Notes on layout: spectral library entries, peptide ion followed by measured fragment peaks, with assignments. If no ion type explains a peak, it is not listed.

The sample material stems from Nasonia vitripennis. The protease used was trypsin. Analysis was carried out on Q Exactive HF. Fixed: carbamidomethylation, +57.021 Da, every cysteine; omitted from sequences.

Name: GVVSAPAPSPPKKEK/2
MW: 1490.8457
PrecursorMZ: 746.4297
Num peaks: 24
129.102 182 a2+
157.097 96 b2+
169.097 75 internal AP
240.134 75 internal APA
256.165 119 b3+
258.146 32 y2-H2O+
325.186 97 b4-H2O+
343.198 84 b4+
386.239 36 y3-H2O+
396.224 159 b5-H2O+
414.234 89 b5+
455.772 128 y8++
539.814 187 y10++
575.332 72 y11++
618.853 103 y12++
668.385 35 y13++
668.886 46 y13++ isotope
726.449 239 y6+
737.424 34 p-H2O++
910.536 316 y8+
981.570 97 y9+
1060.625 28 y10-H2O+
1078.624 999 y10+
1149.666 105 y11+
Certainty: confident, 99%

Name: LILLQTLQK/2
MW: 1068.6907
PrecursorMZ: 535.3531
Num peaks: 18
84.045 42 imm(Q-NH3)
84.081 99 imm(K-NH3)
86.097 999 imm(L/I)
101.071 46 imm(Q)
129.102 210 y1-H2O+
130.086 54 y1-NH3+
147.112 100 y1+
197.128 33 internal TL-H2O
199.180 519 a2+
215.140 32 internal TL
227.175 233 b2+
275.172 32 y2+
340.260 37 b3+
489.304 49 y4+
600.339 32 y5-NH3+
617.360 75 y5+
730.444 102 y6+
843.527 260 y7+
Certainty: confident, 99%

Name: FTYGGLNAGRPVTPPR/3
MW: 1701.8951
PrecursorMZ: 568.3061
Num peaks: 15
120.081 462 imm(F)
136.076 554 imm(Y)
175.119 128 y1+
221.128 310 a2+
231.112 57 b2-H2O+
249.123 142 b2+
278.113 67 internal YGG
369.222 52 y3+
440.257 45 y8++
532.796 173 y10++
617.853 164 y12++
646.365 594 y13++
666.395 75 y6+
727.896 999 y14++
778.419 240 y15++
Certainty: confident, 99%